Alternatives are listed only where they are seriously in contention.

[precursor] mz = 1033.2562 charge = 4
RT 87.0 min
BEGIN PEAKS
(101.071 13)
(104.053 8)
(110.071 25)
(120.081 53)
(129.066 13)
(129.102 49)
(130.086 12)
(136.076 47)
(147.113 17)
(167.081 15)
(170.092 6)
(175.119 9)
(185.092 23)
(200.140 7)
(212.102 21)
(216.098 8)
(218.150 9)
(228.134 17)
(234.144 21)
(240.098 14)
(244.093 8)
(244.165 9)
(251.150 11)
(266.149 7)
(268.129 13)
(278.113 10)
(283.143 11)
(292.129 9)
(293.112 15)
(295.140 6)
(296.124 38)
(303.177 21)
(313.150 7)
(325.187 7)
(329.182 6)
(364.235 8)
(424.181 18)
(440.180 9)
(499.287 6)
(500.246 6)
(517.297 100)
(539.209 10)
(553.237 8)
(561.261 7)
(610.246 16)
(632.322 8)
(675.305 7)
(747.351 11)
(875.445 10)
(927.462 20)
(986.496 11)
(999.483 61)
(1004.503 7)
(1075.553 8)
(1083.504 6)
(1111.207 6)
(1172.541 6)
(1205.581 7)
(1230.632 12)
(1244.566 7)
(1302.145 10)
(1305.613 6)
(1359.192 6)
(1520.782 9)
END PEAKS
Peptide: unknown
Precursor neutral mass: 4128.996 Da

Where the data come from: Material from Mus musculus was analysed. Conditions of this sample: strain: Fh1fl/fl cell line; material: cells; genotype: wild type (Fh1 floxed); treatment: normal IgG pull-down; time: 48 hours culture; extract: RIME immunoprecipitation, on-bead tryptic digest. Peptides were produced with trypsin as the protease. For these measurements the instrument was Q Exactive HF and fragmentation was done by HCD.